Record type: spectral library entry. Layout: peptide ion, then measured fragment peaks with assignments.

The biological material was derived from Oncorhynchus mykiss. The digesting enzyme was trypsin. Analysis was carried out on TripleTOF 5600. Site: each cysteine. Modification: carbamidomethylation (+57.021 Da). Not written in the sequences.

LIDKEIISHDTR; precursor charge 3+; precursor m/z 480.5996
209.15 9
215.14 13
219.15 9
224.16 9
226.12 9
229.13 9
254.13 9
257.12 9
264.14 18
276.16 31 y2
373.17 18 internal DKE
383.71 16
425.81 13
471.21 35
471.77 13
486.25 18 internal IDKE
501.33 18
528.25 22 y4
549.79 13 y9++
552.28 13
569.33 13
602.30 9
607.31 36 y10++
615.29 76 y5
684.41 13
700.35 27
700.41 11
710.30 13
715.36 17
723.45 13
728.37 44 y6
760.33 5
823.44 9 y7-H2O
831.37 9
841.44 31 y7
842.42 9
847.45 9
908.48 9
938.42 9
938.49 9
970.49 35 y8
1196.56 4 y10-NH3
1244.47 5
1438.77 100
Chance of being right: 0.99